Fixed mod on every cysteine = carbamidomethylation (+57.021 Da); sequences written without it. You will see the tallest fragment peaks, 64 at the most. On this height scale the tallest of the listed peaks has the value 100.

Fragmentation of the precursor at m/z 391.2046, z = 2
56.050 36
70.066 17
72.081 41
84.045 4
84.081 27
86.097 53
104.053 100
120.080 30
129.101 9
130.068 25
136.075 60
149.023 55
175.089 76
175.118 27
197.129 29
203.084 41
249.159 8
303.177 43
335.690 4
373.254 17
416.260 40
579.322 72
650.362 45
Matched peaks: 175.118 is y1 +R; 303.177 is y3 +AG; 416.260 is y4 +L; 579.322 is y5 +Y; 650.362 is y6 +A; 203.084 is b2 +MA; 175.089 is a2; 86.097 is immonium L/I; 104.053 is immonium M; 136.075 is immonium Y
Potential peptides:
#1 MAYLAGR: 0.99
Molecular formula: C34H56N10O9S
Precursor mass error: -0.8 ppm
Matched intensity: 65%
Cleavages seen: 5 of 6
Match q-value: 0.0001
Protein match: Thiazole synthase (thiG, Q88CS6)
Residues: 246-252
Protein's organism: Pseudomonas putida
Residues whose order the peaks leave open: A5-G6

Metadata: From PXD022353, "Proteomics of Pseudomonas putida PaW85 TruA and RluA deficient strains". The sample is from Pseudomonas putida KT2440. Sample conditions: strain: PaW85 (KT2440 isogenic); material: whole cells; genotype: wild type; medium: M9 glucose + casamino acids; time: mid-log phase. The digesting enzyme was trypsin. Instrument of acquisition: LTQ Orbitrap XL.